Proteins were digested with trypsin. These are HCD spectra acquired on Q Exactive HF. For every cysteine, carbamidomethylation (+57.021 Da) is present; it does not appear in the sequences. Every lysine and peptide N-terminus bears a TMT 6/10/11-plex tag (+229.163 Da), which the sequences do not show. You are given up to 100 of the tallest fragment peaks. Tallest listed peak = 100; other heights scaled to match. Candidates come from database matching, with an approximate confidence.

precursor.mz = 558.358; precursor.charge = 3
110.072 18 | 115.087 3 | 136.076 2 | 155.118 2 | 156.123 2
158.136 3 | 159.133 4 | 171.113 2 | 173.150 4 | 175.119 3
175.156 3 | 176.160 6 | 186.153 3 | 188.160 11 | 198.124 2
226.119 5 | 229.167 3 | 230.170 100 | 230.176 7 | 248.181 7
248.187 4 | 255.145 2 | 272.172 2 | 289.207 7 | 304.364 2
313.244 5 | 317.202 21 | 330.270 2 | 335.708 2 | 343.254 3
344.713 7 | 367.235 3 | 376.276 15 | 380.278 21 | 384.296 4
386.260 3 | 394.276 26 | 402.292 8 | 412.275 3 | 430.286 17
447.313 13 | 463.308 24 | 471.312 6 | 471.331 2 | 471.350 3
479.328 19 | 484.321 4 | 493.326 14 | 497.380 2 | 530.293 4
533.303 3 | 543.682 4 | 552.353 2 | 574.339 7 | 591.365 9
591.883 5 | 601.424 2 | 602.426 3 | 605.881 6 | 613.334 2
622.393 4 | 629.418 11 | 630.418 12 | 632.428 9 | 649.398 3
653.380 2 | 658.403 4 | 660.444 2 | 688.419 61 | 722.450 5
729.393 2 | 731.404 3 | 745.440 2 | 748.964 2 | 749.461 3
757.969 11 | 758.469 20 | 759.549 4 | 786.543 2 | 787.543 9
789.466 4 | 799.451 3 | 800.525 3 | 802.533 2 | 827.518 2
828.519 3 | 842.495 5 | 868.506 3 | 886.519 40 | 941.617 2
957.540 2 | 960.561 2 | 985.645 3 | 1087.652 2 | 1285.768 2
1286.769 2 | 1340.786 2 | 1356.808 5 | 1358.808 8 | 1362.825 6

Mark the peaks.
y1 at 376.276; y2 at 463.308; y3 at 591.365; y4 at 688.419; y4++ at 344.713; y5 at 789.466; y6 at 886.519; y7++ at 622.393; b1 at 317.202; b2 at 430.286; b3 at 787.543; b3++ at 394.276; b5 at 985.645; b5++ at 493.326; b7++ at 605.881; b8++ at 649.398; y3-NH3 at 574.339; y4-H2O++ at 335.708; y6-H2O at 868.506; b2-H2O at 412.275; b5-H2O++ at 484.321; a1 at 289.207; a2 at 402.292; a3 at 759.549; precursor-H2O+++ at 552.353; PQ-CO internal at 198.124; PQ internal at 226.119; LK internal at 471.350; cleaved tag at 230.170

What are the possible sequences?
SLKPTPQSK - very high, 99%

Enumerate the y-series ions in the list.
y1, y2, y3, y4, y5, y6 and y7.

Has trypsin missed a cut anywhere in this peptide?
No, none.

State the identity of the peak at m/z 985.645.
m/z 985.645: b5, the first 5 residues (SLKPT), charge 1+.

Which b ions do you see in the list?
b1, b2, b3, b5, b7 and b8.